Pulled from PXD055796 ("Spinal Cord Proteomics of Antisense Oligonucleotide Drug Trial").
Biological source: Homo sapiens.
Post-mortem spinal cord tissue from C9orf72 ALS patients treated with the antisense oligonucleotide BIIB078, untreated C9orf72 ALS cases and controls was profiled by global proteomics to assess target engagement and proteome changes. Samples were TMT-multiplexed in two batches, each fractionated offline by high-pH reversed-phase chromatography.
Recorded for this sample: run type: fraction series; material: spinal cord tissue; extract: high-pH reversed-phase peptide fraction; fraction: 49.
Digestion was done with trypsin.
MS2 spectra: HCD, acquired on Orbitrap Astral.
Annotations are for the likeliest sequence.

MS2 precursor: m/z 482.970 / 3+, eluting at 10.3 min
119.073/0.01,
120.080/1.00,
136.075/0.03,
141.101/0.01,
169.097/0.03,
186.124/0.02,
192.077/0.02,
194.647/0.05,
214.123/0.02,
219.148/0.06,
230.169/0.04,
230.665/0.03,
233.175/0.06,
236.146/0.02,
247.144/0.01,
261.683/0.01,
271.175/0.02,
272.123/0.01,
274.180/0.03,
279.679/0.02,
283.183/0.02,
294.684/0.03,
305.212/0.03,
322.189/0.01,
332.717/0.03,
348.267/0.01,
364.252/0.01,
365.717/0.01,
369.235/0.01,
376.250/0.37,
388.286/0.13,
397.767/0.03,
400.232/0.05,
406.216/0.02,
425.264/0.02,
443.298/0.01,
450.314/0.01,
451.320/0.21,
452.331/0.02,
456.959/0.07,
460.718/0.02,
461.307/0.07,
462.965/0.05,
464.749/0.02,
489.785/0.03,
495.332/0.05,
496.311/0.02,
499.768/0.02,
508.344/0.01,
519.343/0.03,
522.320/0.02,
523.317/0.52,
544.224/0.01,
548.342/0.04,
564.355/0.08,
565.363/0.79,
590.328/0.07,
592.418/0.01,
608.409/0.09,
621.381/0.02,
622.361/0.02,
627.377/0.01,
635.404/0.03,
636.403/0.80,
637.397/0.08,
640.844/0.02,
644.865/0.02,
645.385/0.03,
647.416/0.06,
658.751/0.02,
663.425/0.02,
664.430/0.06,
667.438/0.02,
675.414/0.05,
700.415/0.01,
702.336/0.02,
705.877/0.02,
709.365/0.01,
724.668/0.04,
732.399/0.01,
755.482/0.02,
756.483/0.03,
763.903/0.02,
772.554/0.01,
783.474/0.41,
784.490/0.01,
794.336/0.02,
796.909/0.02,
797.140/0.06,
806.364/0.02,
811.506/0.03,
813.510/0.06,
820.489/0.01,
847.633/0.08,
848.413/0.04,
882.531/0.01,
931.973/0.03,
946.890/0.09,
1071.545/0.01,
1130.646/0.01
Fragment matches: 451.320 y1, 565.363 y2, 283.183 y2(2+), 664.430 y3, 332.717 y3(2+), 811.506 y4, 376.250 b1, 523.317 b2, 636.403 b3, 783.474 b4, 882.531 b5, 548.342 y2-17, 647.416 y3-17, 495.332 a2, 608.409 a3, 219.148 int FV-28, 247.144 int FV, 120.080 imm. F, 305.212 cleaved tag
Suggested sequence: [TMTpro]-AFLFVNK[TMTpro] - 0.98
PTMs: a TMTpro tag on the N-terminus and a TMTpro tag on K7; Chemical formula: C58[13C]14H113N11[15N]4O15; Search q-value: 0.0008; Protein: Spartin (SPART, Q8N0X7); Position in protein: 23-29; Precursor neutral mass: 1445.888 Da; Residues the ladder does not order: none